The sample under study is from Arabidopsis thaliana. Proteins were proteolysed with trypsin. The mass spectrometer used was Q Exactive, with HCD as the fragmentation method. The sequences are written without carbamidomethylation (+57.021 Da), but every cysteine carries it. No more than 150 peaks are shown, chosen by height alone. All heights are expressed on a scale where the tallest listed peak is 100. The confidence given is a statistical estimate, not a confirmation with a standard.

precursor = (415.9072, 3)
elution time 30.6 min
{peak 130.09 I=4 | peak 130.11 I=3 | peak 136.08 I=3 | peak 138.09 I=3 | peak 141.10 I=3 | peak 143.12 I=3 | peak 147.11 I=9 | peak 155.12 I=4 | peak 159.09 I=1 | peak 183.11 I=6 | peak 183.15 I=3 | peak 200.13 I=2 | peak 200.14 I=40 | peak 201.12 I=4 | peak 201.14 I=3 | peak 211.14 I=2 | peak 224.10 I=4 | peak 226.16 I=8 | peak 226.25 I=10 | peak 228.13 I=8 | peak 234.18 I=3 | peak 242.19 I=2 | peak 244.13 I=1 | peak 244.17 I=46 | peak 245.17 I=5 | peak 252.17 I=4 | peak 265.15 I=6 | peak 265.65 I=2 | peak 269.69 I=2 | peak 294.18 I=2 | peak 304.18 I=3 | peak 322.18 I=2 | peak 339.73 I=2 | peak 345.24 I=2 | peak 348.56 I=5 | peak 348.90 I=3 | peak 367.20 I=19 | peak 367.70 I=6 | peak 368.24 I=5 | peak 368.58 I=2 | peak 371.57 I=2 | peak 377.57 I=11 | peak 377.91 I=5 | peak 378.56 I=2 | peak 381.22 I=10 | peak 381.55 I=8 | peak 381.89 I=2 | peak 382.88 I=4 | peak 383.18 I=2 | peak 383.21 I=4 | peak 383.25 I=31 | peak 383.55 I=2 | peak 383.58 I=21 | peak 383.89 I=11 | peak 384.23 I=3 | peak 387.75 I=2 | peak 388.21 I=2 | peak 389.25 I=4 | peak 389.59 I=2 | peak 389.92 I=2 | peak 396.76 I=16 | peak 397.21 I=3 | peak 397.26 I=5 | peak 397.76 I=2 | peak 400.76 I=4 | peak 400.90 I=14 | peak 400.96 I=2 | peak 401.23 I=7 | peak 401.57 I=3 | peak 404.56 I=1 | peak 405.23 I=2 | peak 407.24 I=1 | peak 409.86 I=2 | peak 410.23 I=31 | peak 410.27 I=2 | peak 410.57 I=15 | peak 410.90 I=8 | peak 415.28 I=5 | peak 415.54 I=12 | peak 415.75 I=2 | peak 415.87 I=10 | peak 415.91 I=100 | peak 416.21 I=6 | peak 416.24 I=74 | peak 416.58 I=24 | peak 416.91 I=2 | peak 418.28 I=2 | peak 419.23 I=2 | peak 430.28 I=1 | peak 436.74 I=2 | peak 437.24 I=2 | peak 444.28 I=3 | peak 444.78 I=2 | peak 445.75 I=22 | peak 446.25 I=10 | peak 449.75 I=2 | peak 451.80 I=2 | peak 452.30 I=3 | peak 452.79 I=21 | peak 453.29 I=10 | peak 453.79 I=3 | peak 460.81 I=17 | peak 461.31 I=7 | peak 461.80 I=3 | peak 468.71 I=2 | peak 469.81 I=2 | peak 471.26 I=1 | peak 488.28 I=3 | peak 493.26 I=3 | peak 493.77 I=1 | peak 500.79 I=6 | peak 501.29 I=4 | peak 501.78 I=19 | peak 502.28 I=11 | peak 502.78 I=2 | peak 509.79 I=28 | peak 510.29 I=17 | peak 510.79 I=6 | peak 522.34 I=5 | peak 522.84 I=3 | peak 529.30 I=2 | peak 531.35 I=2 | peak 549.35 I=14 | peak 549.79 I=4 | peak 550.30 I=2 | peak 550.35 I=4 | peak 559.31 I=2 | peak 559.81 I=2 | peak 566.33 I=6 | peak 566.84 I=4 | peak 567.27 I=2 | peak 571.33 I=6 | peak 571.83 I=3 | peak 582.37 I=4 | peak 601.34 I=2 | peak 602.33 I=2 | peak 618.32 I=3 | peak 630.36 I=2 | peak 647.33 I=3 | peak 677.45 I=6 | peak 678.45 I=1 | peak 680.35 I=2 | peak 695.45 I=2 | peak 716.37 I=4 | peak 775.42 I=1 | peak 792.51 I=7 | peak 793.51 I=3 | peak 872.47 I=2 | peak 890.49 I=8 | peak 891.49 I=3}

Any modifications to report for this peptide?
Yep: phosphorylation on S8.

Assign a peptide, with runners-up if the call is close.
NIKPILRS(ph)PK
Estimated probability: 99%

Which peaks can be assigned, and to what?
130.09: y1-NH3, 147.11: y1, 183.15: internal-PI-CO, 200.14: a2, 201.14: a2 isotope, 211.14: internal-PI, 226.16: y2-H2O, 228.13: b2, 242.19: internal-IK, 244.17: y2, 245.17: y2 isotope, 383.25: precursor-H3PO4³⁺, 383.58: precursor-H3PO4³⁺ isotope, 388.21: y6-H2O²⁺, 396.76: y7-H3PO4²⁺, 397.26: y7-H3PO4²⁺ isotope, 397.76: y7-H3PO4²⁺ 2nd isotope, 410.23: precursor-NH3³⁺, 410.57: precursor-NH3³⁺ isotope, 410.90: precursor-NH3³⁺ 2nd isotope, 415.91: precursor³⁺, 416.24: precursor³⁺ isotope, 416.58: precursor³⁺ 2nd isotope, 416.91: precursor³⁺ 3rd isotope, 418.28: b7²⁺, 436.74: y7-H2O²⁺, 437.24: y7-H2O²⁺ isotope, 445.75: y7²⁺, 446.25: y7²⁺ isotope, 452.79: b8-H3PO4²⁺, 453.29: b8-H3PO4²⁺ isotope, 453.79: b8-H3PO4²⁺ 2nd isotope, 460.81: y8-H3PO4²⁺, 461.31: y8-H3PO4²⁺ isotope, 461.80: y8-H3PO4²⁺ 2nd isotope, 493.26: b8-NH3²⁺, 493.77: b8-NH3²⁺ isotope, 500.79: y8-H2O²⁺, 501.29: y8-NH3²⁺, 501.78: b8²⁺, 502.28: b8²⁺ isotope, 502.78: b8²⁺ 2nd isotope, 509.79: y8²⁺, 510.29: y8²⁺ isotope, 510.79: y8²⁺ 2nd isotope, 566.33: y9²⁺, 566.84: y9²⁺ isotope, 567.27: y4, 582.37: y5-H3PO4, 647.33: internal-PILRS(ph), 680.35: y5, 695.45: y6-H3PO4, 775.42: y6-H2O, 792.51: y7-H3PO4, 793.51: y7-H3PO4 isotope, 872.47: y7-H2O, 890.49: y7, 891.49: y7 isotope

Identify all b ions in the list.
b2, b7 and b8.

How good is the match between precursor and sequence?
The deviation from the calculated m/z of 415.9075 is -0.7 ppm.

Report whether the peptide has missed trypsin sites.
1 missed, following R7.